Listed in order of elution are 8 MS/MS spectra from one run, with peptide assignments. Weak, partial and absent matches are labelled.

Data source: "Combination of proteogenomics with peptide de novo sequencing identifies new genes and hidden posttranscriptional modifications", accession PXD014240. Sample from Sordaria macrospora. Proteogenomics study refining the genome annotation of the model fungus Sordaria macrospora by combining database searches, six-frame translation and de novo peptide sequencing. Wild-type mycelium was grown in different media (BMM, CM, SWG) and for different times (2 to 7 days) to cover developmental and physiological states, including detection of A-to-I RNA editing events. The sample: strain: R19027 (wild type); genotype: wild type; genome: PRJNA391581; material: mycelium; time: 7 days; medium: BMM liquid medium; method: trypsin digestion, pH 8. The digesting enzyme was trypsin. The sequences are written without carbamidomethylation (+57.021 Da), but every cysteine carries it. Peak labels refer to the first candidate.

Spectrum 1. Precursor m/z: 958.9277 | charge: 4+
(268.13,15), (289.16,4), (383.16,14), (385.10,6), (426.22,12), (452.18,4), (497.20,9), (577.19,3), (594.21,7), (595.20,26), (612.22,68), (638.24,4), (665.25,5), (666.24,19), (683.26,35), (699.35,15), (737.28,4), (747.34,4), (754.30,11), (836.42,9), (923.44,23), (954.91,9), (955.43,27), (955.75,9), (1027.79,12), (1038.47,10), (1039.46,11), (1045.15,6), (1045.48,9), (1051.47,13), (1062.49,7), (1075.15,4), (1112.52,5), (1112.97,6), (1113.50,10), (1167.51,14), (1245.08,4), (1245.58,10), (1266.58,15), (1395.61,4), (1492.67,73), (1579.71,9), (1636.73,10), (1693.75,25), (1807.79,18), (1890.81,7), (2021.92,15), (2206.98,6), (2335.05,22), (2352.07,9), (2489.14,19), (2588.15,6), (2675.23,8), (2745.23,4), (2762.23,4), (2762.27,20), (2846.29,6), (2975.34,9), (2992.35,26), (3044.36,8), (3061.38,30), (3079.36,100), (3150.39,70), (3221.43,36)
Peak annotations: 3079.36 [y_29], 1492.67 [y_13], 3150.39 [y_30], 612.22 [b_6], 683.26 [b_7], 3061.38 [y_29-H2O], 2992.35 [y_28], 595.20 [b_6-NH3], 1693.75 [y_16], 923.44 [y_8], 2335.05 [y_22-NH3], 2762.27 [y_26], 2489.14 [y_23], 666.24 [b_7-NH3], 1807.79 [y_17], 1266.58 [y_11], 2021.92 [y_19], 699.35 [y_6], 268.13 [b_3], 1167.51 [y_10], 383.16 [b_4], 426.22 [y_3], 754.30 [b_8], 1245.58 [y_23++ M+1], 1038.47 [y_9], 1636.73 [y_15], 1579.71 [y_14], 836.42 [y_7], 2352.07 [y_22], 497.20 [b_5], 2975.34 [y_28-NH3], 2675.23 [y_25], 1890.81 [y_18-H2O], 594.21 [b_6-H2O], 2846.29 [y_27-NH3], 2206.98 [y_21-NH3], 1112.52 [y_21++], 665.25 [b_7-H2O], 1395.61 [y_12], 289.16 [y_2], 1245.08 [y_23++], 737.28 [b_8-NH3], 2745.23 [y_26-NH3]
Best match: IN(-nh3)GDNDAASETSSVHQTTLTNGGSPEVEDSHSSVHNR, 0.65

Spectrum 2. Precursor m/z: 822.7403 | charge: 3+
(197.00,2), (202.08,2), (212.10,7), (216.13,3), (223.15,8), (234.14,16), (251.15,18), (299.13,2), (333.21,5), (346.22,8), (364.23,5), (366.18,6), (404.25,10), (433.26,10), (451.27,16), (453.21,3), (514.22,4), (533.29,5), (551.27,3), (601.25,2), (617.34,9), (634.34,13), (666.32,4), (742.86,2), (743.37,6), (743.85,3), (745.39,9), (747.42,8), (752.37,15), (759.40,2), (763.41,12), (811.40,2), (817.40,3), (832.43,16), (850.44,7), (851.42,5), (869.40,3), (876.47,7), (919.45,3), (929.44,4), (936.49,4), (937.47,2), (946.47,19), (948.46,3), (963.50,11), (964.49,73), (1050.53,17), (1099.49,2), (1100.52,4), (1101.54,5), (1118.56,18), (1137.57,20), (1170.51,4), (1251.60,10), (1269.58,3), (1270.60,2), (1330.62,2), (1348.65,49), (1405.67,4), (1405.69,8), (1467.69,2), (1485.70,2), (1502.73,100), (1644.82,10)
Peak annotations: 1502.73 [y_15], 964.49 [b_9], 1348.65 [y_13], 1137.57 [y_11], 946.47 [b_9-H2O], 251.15 [b_2], 1118.56 [b_11], 1050.53 [y_10], 234.14 [y_2], 832.43 [b_8-H2O], 451.27 [b_4], 752.37 [b_15++], 634.34 [y_6], 763.41 [b_7], 963.50 [y_9], 404.25 [y_4], 433.26 [b_4-H2O], 1251.60 [y_12], 617.34 [b_6-H2O], 745.39 [b_7-H2O], 223.15 [a_2], 747.42 [y_7], 1405.69 [y_14], 346.22 [b_3-H2O], 850.44 [b_8], 876.47 [y_8], 212.10 [int NP], 743.37 [b_15-H2O++], 366.18 [int NPGP], 1101.54 [b_11-NH3], 533.29 [y_5], 333.21 [y_3], 364.23 [b_3], 666.32 [y_13-NH3++], 514.22 [int PSQSN], 936.49 [a_9], 551.27 [b_11-NH3++], 216.13 [y_2-H2O], 453.21 [int PGPNS], 743.85 [b_15-NH3++], 742.86 [y_15-H2O++], 299.13 [int SNP], 1485.70 [b_15-H2O], 202.08 [int SN]
Best match: HLLSPSQSNPGPNSSSELTEAVSK, 0.99
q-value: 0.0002
Order not fixed by the main ion series: H1-L2, P5-Q7, S23-K24

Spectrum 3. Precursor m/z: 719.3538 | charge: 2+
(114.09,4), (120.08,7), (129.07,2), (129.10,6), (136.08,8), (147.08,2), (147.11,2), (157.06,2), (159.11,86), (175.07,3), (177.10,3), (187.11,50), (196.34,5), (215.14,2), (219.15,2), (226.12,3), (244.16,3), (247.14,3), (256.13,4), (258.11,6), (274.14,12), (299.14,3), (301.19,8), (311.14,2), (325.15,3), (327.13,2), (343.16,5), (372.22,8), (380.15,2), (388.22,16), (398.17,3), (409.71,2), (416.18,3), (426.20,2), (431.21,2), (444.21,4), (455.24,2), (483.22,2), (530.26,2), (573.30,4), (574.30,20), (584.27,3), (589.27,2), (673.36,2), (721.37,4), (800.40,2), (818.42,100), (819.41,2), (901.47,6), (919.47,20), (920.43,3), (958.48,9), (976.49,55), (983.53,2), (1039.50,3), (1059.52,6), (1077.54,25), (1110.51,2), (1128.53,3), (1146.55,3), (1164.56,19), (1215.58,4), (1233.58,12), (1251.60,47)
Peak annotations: 818.42 [y_7], 159.11 [a_2], 976.49 [y_9], 187.11 [b_2], 1251.60 [y_12], 1077.54 [y_10], 919.47 [y_8], 574.30 [y_5], 1164.56 [y_11], 388.22 [y_4], 274.14 [b_3], 1233.58 [y_12-H2O], 958.48 [y_9-H2O], 301.19 [y_3], 120.08 [F immonium], 1059.52 [y_10-H2O], 901.47 [y_8-H2O], 129.10 [y_1-H2O], 343.16 [b_4-H2O], 256.13 [b_3-H2O], 721.37 [y_6], 444.21 [b_5-H2O], 1146.55 [y_11-H2O], 244.16 [y_2], 175.07 [int SS], 530.26 [y_10-H2O++], 800.40 [y_7-H2O], 157.06 [int SS-H2O], 431.21 [int PFW], 147.11 [y_1], 147.08 [int SS-CO], 409.71 [y_7++]
Best match: SVSSTGTPFWSGPK, 0.99
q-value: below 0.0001
Order not fixed by the main ion series: S1-V2

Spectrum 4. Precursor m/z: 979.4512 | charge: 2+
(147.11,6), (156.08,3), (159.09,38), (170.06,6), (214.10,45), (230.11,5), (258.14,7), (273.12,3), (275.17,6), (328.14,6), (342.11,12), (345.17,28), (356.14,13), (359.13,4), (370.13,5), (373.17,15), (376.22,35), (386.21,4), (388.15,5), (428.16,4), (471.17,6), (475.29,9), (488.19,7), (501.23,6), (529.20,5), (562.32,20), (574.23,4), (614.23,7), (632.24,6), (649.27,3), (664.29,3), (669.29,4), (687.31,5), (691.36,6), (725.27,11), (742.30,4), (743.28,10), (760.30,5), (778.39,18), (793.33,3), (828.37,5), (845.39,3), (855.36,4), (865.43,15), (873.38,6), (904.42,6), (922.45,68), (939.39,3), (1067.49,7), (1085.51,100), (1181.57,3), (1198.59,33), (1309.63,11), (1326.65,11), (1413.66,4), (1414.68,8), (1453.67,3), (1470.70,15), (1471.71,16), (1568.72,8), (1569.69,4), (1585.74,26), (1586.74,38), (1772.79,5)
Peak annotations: 1085.51 [y_10], 922.45 [y_9], 1586.74 [y_15 M+1], 159.09 [W immonium], 376.22 [y_3], 1198.59 [y_11], 345.17 [a_2], 1585.74 [y_15], 562.32 [y_5], 778.39 [y_7], 1471.71 [y_14 M+1], 373.17 [b_2], 1470.70 [y_14], 865.43 [y_8], 1326.65 [y_12], 1309.63 [y_12-NH3], 743.28 [b_6-NH3], 475.29 [y_4], 1568.72 [y_15-NH3], 488.19 [b_3], 1067.49 [y_10-H2O], 258.14 [y_2-NH3], 632.24 [b_5], 873.38 [b_7], 147.11 [y_1], 691.36 [y_6], 275.17 [y_2], 388.15 [int DGSQ], 760.30 [b_6], 230.11 [int TQ], 742.30 [b_6-H2O], 386.21 [int GSQI], 359.13 [int WDG], 273.12 [int GSQ], 1453.67 [y_14-NH3], 845.39 [a_7], 1181.57 [y_11-NH3]
Best match: WWDGSQIYGSSESVTQK, 0.99
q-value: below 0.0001
Order not fixed by the main ion series: G4-S5

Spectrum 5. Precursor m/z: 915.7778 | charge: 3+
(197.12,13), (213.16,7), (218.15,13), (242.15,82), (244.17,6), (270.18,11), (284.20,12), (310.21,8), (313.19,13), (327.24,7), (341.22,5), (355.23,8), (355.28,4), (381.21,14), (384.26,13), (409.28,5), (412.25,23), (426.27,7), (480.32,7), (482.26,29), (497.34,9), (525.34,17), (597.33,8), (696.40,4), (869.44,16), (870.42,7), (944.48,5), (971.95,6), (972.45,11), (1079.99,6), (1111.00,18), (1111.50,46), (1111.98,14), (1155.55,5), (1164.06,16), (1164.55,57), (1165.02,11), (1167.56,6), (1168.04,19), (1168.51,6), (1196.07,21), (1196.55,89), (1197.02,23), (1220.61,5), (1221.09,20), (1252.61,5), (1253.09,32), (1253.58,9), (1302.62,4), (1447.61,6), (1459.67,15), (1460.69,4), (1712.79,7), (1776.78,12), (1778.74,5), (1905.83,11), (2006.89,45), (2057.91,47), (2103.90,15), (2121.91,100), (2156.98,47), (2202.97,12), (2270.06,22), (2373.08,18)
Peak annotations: 242.15 [b_3], 482.26 [y_4], 412.25 [b_5], 525.34 [b_6], 381.21 [y_3], 384.26 [a_5], 218.15 [y_2], 497.34 [a_6], 696.40 [y_6]
Best match: AAVLGLIDTETTDERDDTMTITYAK with an M+2 precursor, 0.90
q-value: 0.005
Order not fixed by the main ion series: A1-V3, L4-G5, I7-M19, T20-I21, A24-K25

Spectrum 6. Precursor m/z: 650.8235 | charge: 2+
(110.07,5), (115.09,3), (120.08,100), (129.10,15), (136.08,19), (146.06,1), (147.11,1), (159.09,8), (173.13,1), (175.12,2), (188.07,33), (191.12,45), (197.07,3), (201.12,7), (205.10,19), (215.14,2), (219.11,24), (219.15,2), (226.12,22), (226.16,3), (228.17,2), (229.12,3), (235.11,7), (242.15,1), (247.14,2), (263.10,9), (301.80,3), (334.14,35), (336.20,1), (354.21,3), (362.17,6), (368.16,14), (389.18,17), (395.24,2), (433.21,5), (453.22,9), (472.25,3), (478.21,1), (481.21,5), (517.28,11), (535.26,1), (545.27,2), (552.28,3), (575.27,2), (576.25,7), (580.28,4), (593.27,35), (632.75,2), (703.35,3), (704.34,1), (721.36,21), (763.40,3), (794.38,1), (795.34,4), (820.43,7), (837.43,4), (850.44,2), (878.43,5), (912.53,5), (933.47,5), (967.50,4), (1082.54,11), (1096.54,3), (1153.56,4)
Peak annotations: 120.08 [F immonium], 191.12 [a_2], 334.14 [b_3], 593.27 [y_4], 219.11 [b_2], 226.12 [int PQ], 721.36 [y_5], 136.08 [Y immonium], 205.10 [y_1], 389.18 [int PQY], 368.16 [y_2], 517.28 [int KPQY], 1082.54 [y_8], 263.10 [int DF], 453.22 [a_4], 159.09 [W immonium], 820.43 [y_6], 235.11 [int DF-CO], 576.25 [y_4-NH3], 362.17 [int DFV], 433.21 [int ADFV], 481.21 [b_4], 933.47 [b_8], 1153.56 [y_9], 967.50 [y_7], 580.28 [b_5], 354.21 [int KPQ], 552.28 [a_5], 226.16 [int KP], 247.14 [int FV], 228.17 [int VK], 219.15 [int FV-CO], 478.21 [y_3-H2O], 704.34 [y_5-NH3]
Best match: FADFVKPQYW, 0.99
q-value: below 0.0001
Order not fixed by the main ion series: P7-Q8

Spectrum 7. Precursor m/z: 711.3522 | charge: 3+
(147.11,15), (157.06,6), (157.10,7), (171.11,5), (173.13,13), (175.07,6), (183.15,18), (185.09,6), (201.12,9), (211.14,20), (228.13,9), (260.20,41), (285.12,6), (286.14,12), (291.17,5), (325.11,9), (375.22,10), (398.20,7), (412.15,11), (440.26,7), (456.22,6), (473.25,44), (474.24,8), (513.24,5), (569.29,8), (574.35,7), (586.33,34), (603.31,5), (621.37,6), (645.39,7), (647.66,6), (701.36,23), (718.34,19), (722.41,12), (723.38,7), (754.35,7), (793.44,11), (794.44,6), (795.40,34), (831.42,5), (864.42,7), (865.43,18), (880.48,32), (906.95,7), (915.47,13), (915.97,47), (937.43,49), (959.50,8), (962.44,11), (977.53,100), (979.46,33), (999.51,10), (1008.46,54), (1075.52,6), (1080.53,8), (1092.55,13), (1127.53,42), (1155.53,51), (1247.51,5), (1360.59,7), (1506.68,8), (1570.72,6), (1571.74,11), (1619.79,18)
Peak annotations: 977.53 [y_9], 1008.46 [b_10], 1155.53 [b_11], 937.43 [b_9], 1127.53 [a_11], 260.20 [y_2], 880.48 [y_8], 211.14 [int PL], 183.15 [int PL-CO], 1619.79 [y_15], 147.11 [y_1], 173.13 [int LS-CO], 915.47 [y_17++], 722.41 [y_6], 793.44 [y_7], 375.22 [y_3], 201.12 [int LS], 1506.68 [y_14], 157.10 [int PS-CO], 906.95 [y_17-NH3++], 621.37 [y_5], 157.06 [b_2-H2O], 175.07 [b_2], 285.12 [b_3-H2O], 185.09 [int PS], 603.31 [int PSATFV]
Best match: SSQPLLSSDAFPSATFVDLK with a sodium ion in place of a proton (+21.982 Da) (unlocalised), 0.90

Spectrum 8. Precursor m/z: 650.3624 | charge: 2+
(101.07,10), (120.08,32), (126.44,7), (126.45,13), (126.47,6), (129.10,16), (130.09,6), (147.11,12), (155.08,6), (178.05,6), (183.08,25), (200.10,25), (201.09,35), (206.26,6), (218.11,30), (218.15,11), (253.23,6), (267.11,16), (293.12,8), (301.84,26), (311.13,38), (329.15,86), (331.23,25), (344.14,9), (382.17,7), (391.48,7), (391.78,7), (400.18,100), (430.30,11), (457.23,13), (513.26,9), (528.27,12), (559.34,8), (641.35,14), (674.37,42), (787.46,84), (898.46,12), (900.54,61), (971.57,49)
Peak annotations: 400.18 [b_4], 329.15 [b_3], 787.46 [y_7], 900.54 [y_8], 971.57 [y_9], 674.37 [y_6], 311.13 [b_3-H2O], 201.09 [b_2], 331.23 [y_3], 183.08 [b_2-H2O], 200.10 [int AQ], 129.10 [y_1-H2O], 641.35 [parent-H2O++], 457.23 [int IDEV], 147.11 [y_1], 430.30 [y_4], 218.15 [y_2], 101.07 [Q immonium], 344.14 [int DEV], 513.26 [b_5], 559.34 [y_5], 382.17 [b_4-H2O], 130.09 [y_1-NH3]
Best match: (fo)-TAQALIDEVLAK, 0.85
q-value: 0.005
Order not fixed by the main ion series: T1-A2